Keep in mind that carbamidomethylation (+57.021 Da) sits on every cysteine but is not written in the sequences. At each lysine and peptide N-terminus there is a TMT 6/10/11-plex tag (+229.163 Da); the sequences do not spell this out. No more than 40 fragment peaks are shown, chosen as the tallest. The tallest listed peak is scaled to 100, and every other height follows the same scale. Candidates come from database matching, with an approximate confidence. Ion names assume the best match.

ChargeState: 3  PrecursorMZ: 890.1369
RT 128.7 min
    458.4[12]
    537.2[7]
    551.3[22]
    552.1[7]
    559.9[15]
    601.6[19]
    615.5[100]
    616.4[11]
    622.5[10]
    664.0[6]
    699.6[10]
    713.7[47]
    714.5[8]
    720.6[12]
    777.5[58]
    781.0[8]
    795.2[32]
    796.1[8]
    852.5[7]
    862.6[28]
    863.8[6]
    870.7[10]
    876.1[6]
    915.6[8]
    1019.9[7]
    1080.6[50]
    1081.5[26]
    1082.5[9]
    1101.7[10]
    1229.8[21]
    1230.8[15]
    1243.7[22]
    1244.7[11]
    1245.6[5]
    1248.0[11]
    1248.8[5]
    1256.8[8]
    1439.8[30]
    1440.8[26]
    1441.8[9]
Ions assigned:
m/z 852.5: y7
m/z 1080.6: y9 +PM
m/z 1243.7: y10 +Y
m/z 622.5: y10^2
m/z 1439.8: y12 +PV
m/z 720.6: y12^2
m/z 915.6: b4
m/z 458.4: b4^2
m/z 1101.7: b5 +W
m/z 551.3: b5^2
m/z 1229.8: b6 +Q
m/z 615.5: b6^2
m/z 664.0: b7^2 +P
m/z 713.7: b8^2 +V
m/z 795.2: b9^2 +Y
m/z 1248.0: b17^2
m/z 1081.5: y9 M+1
m/z 1230.8: b6 M+1
m/z 1244.7: y10 M+1
m/z 1440.8: y12 M+1
Peptide: KAQEWQPVYPMSQLSFDR
Estimated confidence: 90%
Chemical formula: C116[13C]8H188N28[15N]2O33S
Monoisotopic mass: 2667.3885 Da
Precursor error: +0.1 ppm
Intensity explained: 66%
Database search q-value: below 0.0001
Source protein: Tyrosine-protein kinase JAK1 (JAK1, P23458)
Order taken from the database: K1-E4, P10-M11, S12-D17

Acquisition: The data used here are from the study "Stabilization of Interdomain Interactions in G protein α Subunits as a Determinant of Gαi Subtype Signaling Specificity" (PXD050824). organism=Homo sapiens. Proteins were digested with trypsin. Fragmentation: CID; instrument: Orbitrap Fusion. Low-resolution MS/MS; allow 0.5 m/z on fragment masses.